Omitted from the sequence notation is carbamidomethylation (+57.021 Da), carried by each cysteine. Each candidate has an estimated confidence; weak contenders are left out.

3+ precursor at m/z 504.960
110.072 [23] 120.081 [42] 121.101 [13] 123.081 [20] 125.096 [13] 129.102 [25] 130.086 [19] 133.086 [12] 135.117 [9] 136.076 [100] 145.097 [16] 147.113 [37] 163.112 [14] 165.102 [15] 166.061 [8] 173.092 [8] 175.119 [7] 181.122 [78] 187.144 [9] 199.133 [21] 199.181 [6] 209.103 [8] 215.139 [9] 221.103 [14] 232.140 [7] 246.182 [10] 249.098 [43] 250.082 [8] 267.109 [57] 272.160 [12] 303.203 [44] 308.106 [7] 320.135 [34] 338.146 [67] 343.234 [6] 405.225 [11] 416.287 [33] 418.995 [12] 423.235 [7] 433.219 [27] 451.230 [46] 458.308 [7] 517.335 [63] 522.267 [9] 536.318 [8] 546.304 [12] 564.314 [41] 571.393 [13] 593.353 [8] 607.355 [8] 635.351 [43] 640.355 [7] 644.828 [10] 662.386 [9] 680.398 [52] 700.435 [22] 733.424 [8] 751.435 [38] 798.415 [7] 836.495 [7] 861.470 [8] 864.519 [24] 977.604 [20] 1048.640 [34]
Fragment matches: 147.113 [y1]; 246.182 [y2]; 303.203 [y3]; 416.287 [y4]; 517.335 [y5]; 680.398 [y6]; 751.435 [y7]; 864.519 [y8]; 977.604 [y9]; 1048.640 [y10]; 593.353 [y11++]; 129.102 [y1-H2O]; 130.086 [y1-NH3]; 662.386 [y6-H2O]; 733.424 [y7-H2O]; 272.160 [internal TLG]; 320.135 [internal EHA-H2O]; 338.146 [internal EHA]; 451.230 [internal EHAL]; 110.072 [H immonium]; 136.076 [Y immonium]
Peptide candidates:
1. [+42.0106]-REHALLAYTLGVK	99%
PTMs: acetylation on the N-terminus
Chemical formula: C69H113N19O19
Calculated mass: 1511.8460 Da
Share of listed intensity explained: 50%
Cleavages seen: 11 of 12
Measured neutral mass: 1511.858 Da

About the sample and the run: The biological material was derived from Homo sapiens. Sample conditions: strain: HEK293; material: cells; fraction: 05. Fragmentation was carried out by HCD.